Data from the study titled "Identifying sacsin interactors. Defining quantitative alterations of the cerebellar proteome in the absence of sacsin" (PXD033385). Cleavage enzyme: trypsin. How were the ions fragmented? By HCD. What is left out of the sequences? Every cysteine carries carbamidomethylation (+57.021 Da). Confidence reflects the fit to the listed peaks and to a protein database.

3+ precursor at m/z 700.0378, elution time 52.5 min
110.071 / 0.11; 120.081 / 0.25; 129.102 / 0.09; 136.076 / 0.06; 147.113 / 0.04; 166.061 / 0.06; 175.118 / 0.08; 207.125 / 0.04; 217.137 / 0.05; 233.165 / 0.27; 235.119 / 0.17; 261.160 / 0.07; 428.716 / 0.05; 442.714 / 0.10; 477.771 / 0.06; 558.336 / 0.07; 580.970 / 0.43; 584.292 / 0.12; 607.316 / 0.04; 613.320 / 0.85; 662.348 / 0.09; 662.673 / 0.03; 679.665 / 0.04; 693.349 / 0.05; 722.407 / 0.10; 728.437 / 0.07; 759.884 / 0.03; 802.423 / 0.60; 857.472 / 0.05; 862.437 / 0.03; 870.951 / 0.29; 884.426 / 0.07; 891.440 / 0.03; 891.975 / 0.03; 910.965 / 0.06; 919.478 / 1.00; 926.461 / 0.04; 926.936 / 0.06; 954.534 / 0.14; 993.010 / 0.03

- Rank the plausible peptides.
  LFPHCGRLYPEGLAQLAR [very strong, 99%]

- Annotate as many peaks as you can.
  110.071 -> imm H; 120.081 -> imm F; 136.076 -> imm Y; 175.118 -> y1; 207.125 -> internal PH-CO; 233.165 -> a2; 235.119 -> internal PH; 261.160 -> b2; 477.771 -> y9²⁺; 558.336 -> y5; 580.970 -> y15³⁺; 613.320 -> y16³⁺; 662.348 -> y17³⁺; 722.407 -> y13²⁺; 728.437 -> y7; 802.423 -> y14²⁺; 862.437 -> y15-NH3²⁺; 870.951 -> y15²⁺; 910.965 -> y16-NH3²⁺; 919.478 -> y16²⁺; 954.534 -> y9; 993.010 -> y17²⁺